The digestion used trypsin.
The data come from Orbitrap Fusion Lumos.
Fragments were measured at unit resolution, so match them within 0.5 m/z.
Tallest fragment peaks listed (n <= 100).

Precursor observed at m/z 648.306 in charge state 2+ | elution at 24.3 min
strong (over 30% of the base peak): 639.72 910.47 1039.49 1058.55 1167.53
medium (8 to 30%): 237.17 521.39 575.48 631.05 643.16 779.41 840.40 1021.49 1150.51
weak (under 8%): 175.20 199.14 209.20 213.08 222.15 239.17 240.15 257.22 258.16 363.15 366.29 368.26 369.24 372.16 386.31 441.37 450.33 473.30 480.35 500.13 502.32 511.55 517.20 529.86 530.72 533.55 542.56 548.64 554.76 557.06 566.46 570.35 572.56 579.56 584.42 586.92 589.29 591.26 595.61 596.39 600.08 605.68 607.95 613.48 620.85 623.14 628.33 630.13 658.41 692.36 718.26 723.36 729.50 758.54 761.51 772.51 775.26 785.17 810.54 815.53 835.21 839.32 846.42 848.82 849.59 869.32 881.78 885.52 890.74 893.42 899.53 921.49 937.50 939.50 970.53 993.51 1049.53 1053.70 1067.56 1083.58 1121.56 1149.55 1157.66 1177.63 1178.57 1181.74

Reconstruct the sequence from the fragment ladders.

The neutral mass is 1294.597 Da for the 2+ precursor at m/z 648.306.

Reading from the C-terminal end, the y series starts at water plus a proton (19.018):
y1 175.20: +156.18 = R
y3 450.33: +275.13 = a gap consistent with C(+57.02) + D, or F + K/Q, or K/Q + M(+15.99)
y4 521.39: +71.06 = A
y6 779.41: +258.02 = maybe E + E
y7 910.47: +131.06 = M
y8 1039.49: +129.02 = E
y9 1167.53: +128.04 = K/Q
Difference between MH+ and the last y ion: 128.07 = K/Q

For the b series, read from the N-terminus and start from a proton (1.007):
b2 257.22: +256.21 = maybe K/Q + K/Q
b3 386.31: +129.09 = E
b? 846.42: +460.11 = a stretch of undetermined residues
b? 993.51: +147.09 = F
b? 1121.56: +128.05 = K/Q
Last b ion to whole peptide (MH+, less water): 156.03 = R

Putting the steps together: (K/Q)(K/Q)EM<258.02>AF(K/Q)R. This is not a full sequence.

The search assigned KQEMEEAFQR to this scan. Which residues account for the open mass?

EE accounts for the 258.02 gap (calc. 258.085).
Peptide mass: 1294.598 Da (calculated).

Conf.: 99%
Fragment matches: 1039.49 y8, 1167.53 y9, 910.47 y7, 639.72 precursor-H2O++, 779.41 y6, 1150.51 y9-NH3, 575.48 y9-H2O++, 521.39 y4, 1021.49 y8-H2O, 239.17 b2-H2O, 1149.55 y9-H2O, 450.33 y3, 386.31 b3, 628.33 b5-H2O, 257.22 b2, 846.42 b7, 993.51 b8, 368.26 b3-H2O, 1121.56 b9, 175.20 y1